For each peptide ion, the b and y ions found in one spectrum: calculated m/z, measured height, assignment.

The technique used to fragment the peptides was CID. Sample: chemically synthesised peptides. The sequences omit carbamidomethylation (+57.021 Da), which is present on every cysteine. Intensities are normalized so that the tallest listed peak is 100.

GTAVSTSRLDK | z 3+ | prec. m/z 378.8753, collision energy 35
147.113	1	y1
159.076	8	b2
188.116	1	y3++
230.114	1	b3
262.140	1	y2
266.166	1	y4++
309.682	1	y5++
329.182	2	b4
360.206	4	y6++
375.224	1	y3
380.701	1	b8++
403.722	12	y7++
416.214	1	b5
437.243	1	b9++
453.256	23	y8++
488.775	100	y9++
494.757	1	b10++
531.325	1	y4
539.299	1	y10++
604.294	1	b7
806.437	1	y7
873.479	1	b9

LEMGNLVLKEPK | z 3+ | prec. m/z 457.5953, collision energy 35
147.113	2	y1
187.108	1	y3++
243.134	76	b2
244.166	39	y2
251.155	1	y4++
307.697	2	y5++
357.231	1	y6++
373.208	2	y3
374.174	4	b3
413.773	3	y7++
431.196	1	b4
470.795	3	y8++
499.306	66	y9++
499.789	66	b9++
501.303	3	y4
545.239	1	b5
564.310	16	b10++
612.836	1	b11++
614.387	9	y5
629.347	100	y11++
658.323	38	b6
713.456	3	y6
757.391	2	b7
826.540	1	y7
870.475	1	b8
940.583	1	y8
997.604	1	y9
998.570	1	b9
1127.613	1	b10
1128.645	1	y10

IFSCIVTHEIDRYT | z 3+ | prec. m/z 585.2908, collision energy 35
220.119	1	y3++
261.160	61	b2
283.129	1	y2
334.174	1	y5++
348.192	6	b3
398.695	1	y6++
439.230	10	y3
467.225	10	y7++
479.744	6	b8++
508.222	5	b4
517.749	21	y8++
544.266	13	b9++
554.257	32	y4
567.283	57	y9++
600.808	8	b10++
621.307	3	b5
623.825	20	y10++
658.321	3	b11++
667.341	13	y5
703.840	26	y11++
720.375	3	b6
736.372	4	b12++
796.384	12	y6
817.903	16	b13++
820.891	88	y13++
821.423	100	b7
933.442	2	y7
958.482	9	b8
1034.490	3	y8
1087.524	4	b9
1133.559	1	y9
1200.608	1	b10
1246.643	1	y10
1406.673	1	y11

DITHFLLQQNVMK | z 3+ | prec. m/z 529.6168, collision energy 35
189.114	1	y3++
229.118	10	b2
234.116	1	b4++
246.136	1	y4++
278.153	10	y2
310.165	3	y5++
330.166	1	b3
364.192	8	b6++
374.195	25	y6++
377.222	4	y3
420.734	69	b7++
430.737	25	y7++
467.225	2	b4
484.764	42	b8++
487.279	1	y8++
491.265	18	y4
548.793	11	b9++
605.814	12	b10++
614.293	5	b5
619.323	55	y5
629.342	2	y10++
655.349	54	b11++
679.866	100	y11++
720.869	68	b12++
727.377	47	b6
736.408	1	y12++
747.382	56	y6
840.461	23	b7
860.466	8	y7
968.520	3	b8
1096.579	1	b9
1120.618	1	y9
1309.690	1	b11

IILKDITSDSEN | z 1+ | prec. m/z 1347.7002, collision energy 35
468.354	4	b4
583.381	21	b5
652.242	3	y6
696.465	39	b6
765.326	2	y7
797.513	29	b7
880.353	3	y8
884.545	18	b8
999.572	96	b9
1008.448	24	y9
1086.604	27	b10
1121.532	35	y10
1215.647	100	b11
1234.616	2	y11

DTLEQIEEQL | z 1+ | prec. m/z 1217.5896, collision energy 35
389.203	1	y3
459.209	8	b4
518.246	9	y4
587.267	29	b5
631.330	18	y5
700.351	100	b6
759.388	16	y6
829.394	58	b7
888.431	43	y7
958.436	94	b8
1001.515	5	y8
1086.495	64	b9
1102.563	4	y9

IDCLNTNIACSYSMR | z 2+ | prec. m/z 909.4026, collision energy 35
306.159	2	y2
389.149	10	b3
393.191	19	y3
437.681	1	y7++
494.223	1	y8++
502.233	9	b4
551.244	1	y9++
556.255	12	y4
616.276	8	b5
643.287	29	y5
658.790	3	y11++
715.332	6	y12++
717.324	8	b6
795.347	41	y13++
803.317	52	y6
831.367	13	b7
852.861	6	y14++
874.355	100	y7
944.451	20	b8
987.439	27	y8
1015.488	16	b9
1101.482	27	y9
1175.518	9	b10
1202.529	27	y10
1262.550	7	b11
1316.572	33	y11
1425.614	6	b12
1429.656	8	y12
1512.646	4	b13
1589.687	1	y13
1643.686	5	b14
1704.714	1	y14

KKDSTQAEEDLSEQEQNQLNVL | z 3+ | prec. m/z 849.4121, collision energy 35
345.213	4	y3
372.224	3	b3
380.203	1	b7++
444.725	3	b8++
458.297	3	y4
459.256	1	b4
509.246	5	b9++
560.304	5	b5
586.356	3	y5
623.302	16	b11++
666.818	12	b12++
688.362	6	b6
700.399	6	y6
731.339	8	b13++
759.400	4	b7
795.368	16	b14++
828.457	18	y7
859.889	5	b15++
888.442	4	b8
923.919	17	b16++
957.500	3	y8
980.940	7	b17++
1017.485	2	b9
1044.969	25	b18++
1085.559	6	y9
1101.511	63	b19++
1132.512	3	b10
1158.533	100	b20++
1208.067	39	b21++
1214.601	4	y10
1301.633	6	y11
1332.628	1	b12
1414.717	1	y12
1461.670	1	b13
1529.744	2	y13
1658.787	1	y14

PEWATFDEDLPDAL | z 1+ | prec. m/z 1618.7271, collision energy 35
484.219	2	b4
528.303	1	y5
585.267	4	b5
643.330	3	y6
732.335	9	b6
772.372	1	y7
847.362	24	b7
887.399	2	y8
976.405	16	b8
1034.468	3	y9
1091.432	59	b9
1135.515	2	y10
1204.516	100	b10
1206.552	3	y11
1301.568	3	b11
1392.632	6	y12
1416.595	29	b12
1487.633	38	b13
1521.674	1	y13

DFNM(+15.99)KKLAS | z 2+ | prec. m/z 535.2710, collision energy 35
177.087	3	y2
263.103	7	b2
290.171	2	y3
326.642	1	b5++
347.202	1	y6++
377.146	4	b3
390.689	1	b6++
404.223	23	y7++
418.266	7	y4
447.231	22	b7++
477.758	100	y8++
482.750	67	b8++
524.181	8	b4
546.361	5	y5
652.276	3	b5
693.396	7	y6
780.371	9	b6
807.439	8	y7
893.455	8	b7
954.508	1	y8
964.492	1	b8